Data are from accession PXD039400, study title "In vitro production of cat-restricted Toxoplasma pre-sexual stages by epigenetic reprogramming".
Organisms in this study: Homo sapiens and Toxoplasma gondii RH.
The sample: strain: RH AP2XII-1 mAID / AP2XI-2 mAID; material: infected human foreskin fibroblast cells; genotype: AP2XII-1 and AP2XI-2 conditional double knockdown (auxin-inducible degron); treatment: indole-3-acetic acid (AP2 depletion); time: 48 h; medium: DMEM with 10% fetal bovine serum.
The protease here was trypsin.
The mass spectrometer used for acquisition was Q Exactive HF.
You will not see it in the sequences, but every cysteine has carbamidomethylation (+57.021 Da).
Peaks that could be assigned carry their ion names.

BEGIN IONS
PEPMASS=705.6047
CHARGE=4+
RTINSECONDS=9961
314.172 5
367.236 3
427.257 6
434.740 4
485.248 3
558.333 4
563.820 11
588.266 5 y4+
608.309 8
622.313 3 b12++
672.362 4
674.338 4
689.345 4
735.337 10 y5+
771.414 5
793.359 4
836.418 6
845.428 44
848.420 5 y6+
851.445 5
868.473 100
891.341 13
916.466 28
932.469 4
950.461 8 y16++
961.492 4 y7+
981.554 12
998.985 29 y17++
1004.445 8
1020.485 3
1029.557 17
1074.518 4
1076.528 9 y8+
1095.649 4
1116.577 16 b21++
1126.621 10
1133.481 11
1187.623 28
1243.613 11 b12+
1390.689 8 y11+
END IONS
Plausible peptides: {"VQQADAPLPHDASVADKDLLFYYDK": "90%"}
Chemical formula: C128H191N31O41 | Calculated monoisotopic mass: 2818.3814 Da | Backbone bonds with an ion: 9 of 24 | Protein match: DNA primase (BN1205_073710, B9QB24) | Location: 2-26 | Neutral mass: 2818.390 Da | Residues the ladder does not order: V1-L8, H10-A12, S13-V14, A15-K17, Y22-K25